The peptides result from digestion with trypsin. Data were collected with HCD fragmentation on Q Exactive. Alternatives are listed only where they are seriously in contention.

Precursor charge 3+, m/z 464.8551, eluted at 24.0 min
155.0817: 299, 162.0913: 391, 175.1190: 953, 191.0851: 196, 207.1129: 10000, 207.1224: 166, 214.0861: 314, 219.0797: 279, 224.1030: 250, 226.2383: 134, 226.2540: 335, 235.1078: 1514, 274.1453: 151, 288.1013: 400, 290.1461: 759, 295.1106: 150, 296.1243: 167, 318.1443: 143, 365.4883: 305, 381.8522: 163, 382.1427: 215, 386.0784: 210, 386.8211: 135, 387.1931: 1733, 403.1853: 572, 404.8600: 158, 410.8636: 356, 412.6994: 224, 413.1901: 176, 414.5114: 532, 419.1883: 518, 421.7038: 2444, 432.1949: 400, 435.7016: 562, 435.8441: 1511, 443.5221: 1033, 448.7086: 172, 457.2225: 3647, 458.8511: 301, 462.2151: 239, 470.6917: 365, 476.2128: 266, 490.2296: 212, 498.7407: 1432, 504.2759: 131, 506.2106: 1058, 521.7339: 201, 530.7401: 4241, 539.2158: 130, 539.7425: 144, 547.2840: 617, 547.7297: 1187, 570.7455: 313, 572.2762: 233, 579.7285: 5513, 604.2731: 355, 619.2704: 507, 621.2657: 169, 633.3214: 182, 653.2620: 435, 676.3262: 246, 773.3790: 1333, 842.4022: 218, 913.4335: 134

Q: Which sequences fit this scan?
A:
1. SFM(+15.99)AS(+79.97)PEKEDR: 0.99

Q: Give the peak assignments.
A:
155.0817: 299 [unassigned], 162.0913: 391 [unassigned], 175.1190: 953 [y1], 191.0851: 196 [M(+15.99)A-CO internal], 207.1129: 10000 [a2], 207.1224: 166 [unassigned], 214.0861: 314 [unassigned], 219.0797: 279 [M(+15.99)A internal], 224.1030: 250 [unassigned], 226.2383: 134 [unassigned], 226.2540: 335 [unassigned], 235.1078: 1514 [b2], 274.1453: 151 [y4++], 288.1013: 400 [unassigned], 290.1461: 759 [y2], 295.1106: 150 [FM(+15.99) internal], 296.1243: 167 [unassigned], 318.1443: 143 [b3-CH4SO], 365.4883: 305 [unassigned], 381.8522: 163 [unassigned], 382.1427: 215 [b3], 386.0784: 210 [M(+15.99)AS(+79.97) internal], 386.8211: 135 [y9+++], 387.1931: 1733 [y6++], 403.1853: 572 [unassigned], 404.8600: 158 [unassigned], 410.8636: 356 [unassigned], 412.6994: 224 [unassigned], 413.1901: 176 [unassigned], 414.5114: 532 [unassigned], 419.1883: 518 [y3], 421.7038: 2444 [y7-H3PO4++], 432.1949: 400 [precursor-H3PO4+++], 435.7016: 562 [unassigned], 435.8441: 1511 [y10+++], 443.5221: 1033 [precursor-CH4SO+++], 448.7086: 172 [unassigned], 457.2225: 3647 [y8-H3PO4++], 458.8511: 301 [precursor-H2O+++], 462.2151: 239 [unassigned], 470.6917: 365 [y7++], 476.2128: 266 [unassigned], 490.2296: 212 [unassigned], 498.7407: 1432 [unassigned], 504.2759: 131 [unassigned], 506.2106: 1058 [y8++], 521.7339: 201 [unassigned], 530.7401: 4241 [y9-H3PO4++], 539.2158: 130 [unassigned], 539.7425: 144 [unassigned], 547.2840: 617 [y4], 547.7297: 1187 [y9-CH4SO++], 570.7455: 313 [unassigned], 572.2762: 233 [unassigned], 579.7285: 5513 [y9++], 604.2731: 355 [y10-H3PO4++], 619.2704: 507 [unassigned], 621.2657: 169 [y10-CH4SO++], 633.3214: 182 [unassigned], 653.2620: 435 [y10++], 676.3262: 246 [y5], 773.3790: 1333 [y6], 842.4022: 218 [y7-H3PO4], 913.4335: 134 [y8-H3PO4]